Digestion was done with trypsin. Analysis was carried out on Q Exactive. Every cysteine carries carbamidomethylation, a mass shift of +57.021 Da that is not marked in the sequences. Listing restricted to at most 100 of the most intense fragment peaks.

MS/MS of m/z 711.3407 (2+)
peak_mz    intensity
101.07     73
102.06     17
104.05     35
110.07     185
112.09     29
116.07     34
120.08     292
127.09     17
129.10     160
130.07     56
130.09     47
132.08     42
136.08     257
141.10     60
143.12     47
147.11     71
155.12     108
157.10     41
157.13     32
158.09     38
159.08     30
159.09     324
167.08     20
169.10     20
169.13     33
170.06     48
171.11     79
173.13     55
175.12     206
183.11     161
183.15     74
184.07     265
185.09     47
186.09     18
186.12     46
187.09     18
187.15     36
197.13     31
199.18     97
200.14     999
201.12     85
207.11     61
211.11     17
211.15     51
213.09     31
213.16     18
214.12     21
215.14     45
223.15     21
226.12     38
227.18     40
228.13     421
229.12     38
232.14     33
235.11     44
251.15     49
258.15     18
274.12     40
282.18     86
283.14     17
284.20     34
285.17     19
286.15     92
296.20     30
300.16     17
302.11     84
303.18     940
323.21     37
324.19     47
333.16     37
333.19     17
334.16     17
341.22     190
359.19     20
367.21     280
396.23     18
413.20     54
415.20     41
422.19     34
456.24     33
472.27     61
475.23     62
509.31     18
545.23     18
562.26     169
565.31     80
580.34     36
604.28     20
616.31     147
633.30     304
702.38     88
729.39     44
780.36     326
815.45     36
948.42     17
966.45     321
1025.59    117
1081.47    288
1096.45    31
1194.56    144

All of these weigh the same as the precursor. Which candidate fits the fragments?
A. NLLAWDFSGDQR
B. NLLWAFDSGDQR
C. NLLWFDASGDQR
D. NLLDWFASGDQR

Candidate D: NLLDWFASGDQR. Looking at matched b and y ions, we get 8 for A, 8 for B, 9 for C and 12 for D.

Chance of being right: 99%
Matched peaks:
101.07,immonium Q
112.09,immonium R-NH3
120.08,immonium F
158.09,y1-NH3
159.09,immonium W
175.12,y1
199.18,internal LL-CO
200.14,a2
201.12,internal LD-CO
211.11,b2-NH3
227.18,internal LL
228.13,b2
229.12,internal LD
274.12,internal DW-CO
285.17,y2-H2O
286.15,y2-NH3
302.11,internal DW
303.18,y2
323.21,b3-H2O
324.19,b3-NH3
334.16,internal WF
341.22,b3
456.24,b4
475.23,y4
545.23,y5-NH3
562.26,y5
633.30,y6
780.36,y7
966.45,y8
1081.47,y9
1194.56,y10